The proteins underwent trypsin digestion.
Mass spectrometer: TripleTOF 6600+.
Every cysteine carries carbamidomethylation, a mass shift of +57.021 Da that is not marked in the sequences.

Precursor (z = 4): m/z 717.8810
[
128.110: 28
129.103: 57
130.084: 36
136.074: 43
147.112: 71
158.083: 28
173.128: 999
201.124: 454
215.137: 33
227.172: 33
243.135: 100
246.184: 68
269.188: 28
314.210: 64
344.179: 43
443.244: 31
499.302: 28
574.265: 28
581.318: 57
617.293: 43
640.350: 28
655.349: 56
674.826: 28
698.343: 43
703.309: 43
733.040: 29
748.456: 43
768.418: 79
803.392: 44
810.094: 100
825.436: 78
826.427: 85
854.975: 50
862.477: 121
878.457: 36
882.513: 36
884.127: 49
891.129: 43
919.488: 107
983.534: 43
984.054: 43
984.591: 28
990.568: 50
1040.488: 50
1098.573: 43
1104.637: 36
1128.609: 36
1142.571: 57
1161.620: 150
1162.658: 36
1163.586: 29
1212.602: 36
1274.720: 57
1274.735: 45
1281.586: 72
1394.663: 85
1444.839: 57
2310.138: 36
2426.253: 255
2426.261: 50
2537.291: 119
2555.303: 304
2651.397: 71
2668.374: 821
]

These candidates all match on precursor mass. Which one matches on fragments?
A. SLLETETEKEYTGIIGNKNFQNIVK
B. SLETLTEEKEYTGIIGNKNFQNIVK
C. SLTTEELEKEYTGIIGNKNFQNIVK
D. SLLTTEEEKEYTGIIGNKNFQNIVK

A

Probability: 0.99
Interpreted peaks:
173.128 a2+
2668.374 y23+
201.124 b2+
2555.303 y22+
2426.253 y21+
1161.620 y10+
862.477 y7+
2537.291 y22-H2O+
919.488 y16++
243.135 internal LE
147.112 y1+
2651.397 y23-NH3+
246.184 y2+
314.210 b3+
1142.571 b10-H2O+
1274.720 y11+
129.103 y1-H2O+
581.318 y10++
1444.839 y13+
854.975 y15++
990.568 y8+
136.074 imm(Y)
344.179 internal LET
983.534 y17++
1098.573 y19++
130.084 y1-NH3+
1104.637 y9+
215.137 internal LE-CO
443.244 b4+